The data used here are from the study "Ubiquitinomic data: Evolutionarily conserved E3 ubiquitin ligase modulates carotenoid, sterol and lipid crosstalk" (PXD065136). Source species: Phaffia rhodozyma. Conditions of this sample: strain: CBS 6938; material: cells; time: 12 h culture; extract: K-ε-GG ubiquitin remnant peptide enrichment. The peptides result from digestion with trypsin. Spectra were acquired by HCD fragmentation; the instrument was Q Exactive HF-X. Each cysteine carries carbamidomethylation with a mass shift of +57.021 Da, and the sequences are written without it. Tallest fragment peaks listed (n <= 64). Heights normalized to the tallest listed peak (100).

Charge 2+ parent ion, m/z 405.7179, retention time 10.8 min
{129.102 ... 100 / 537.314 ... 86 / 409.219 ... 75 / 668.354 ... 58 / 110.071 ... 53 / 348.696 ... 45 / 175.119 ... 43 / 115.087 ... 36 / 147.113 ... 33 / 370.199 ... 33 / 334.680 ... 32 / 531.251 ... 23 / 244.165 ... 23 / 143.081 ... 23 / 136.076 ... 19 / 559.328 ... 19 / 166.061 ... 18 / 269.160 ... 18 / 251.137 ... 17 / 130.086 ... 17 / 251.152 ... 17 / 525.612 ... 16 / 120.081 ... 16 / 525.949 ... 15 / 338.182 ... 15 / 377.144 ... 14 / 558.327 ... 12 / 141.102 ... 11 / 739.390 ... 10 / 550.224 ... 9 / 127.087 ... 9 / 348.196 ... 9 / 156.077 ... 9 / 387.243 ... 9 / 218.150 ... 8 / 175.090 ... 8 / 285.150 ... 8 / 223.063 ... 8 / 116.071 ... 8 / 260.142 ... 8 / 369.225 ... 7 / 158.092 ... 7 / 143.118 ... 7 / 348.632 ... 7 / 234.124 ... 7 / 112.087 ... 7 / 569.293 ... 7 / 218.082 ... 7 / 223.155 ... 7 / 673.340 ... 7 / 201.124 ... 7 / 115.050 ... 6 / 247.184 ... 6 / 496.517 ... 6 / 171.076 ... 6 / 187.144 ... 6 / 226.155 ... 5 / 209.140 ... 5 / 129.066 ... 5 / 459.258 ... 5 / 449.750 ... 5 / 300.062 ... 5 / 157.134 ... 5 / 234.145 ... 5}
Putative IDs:
1. AAMKAYR, very high
Modifications: none; Molecular formula: C35H59N11O9S; Calculated monoisotopic mass: 809.4218 Da; Mass error: -0.7 ppm; Explained intensity: 41%; Backbone bonds with an ion: 6 of 6; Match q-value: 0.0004; From protein: Peptidase M20, dimerisation domain (A0A0F7SF20); Stretches of unproven order: none
Annotation: 112.087 is imm(R-NH3); 115.087 is a2; 136.076 is imm(Y); 143.081 is b2; 158.092 is y1-NH3; 175.119 is y1; 269.160 is y4²⁺; 334.680 is y5²⁺; 338.182 is y2; 370.199 is y6²⁺; 409.219 is y3; 537.314 is y4; 668.354 is y5; 739.390 is y6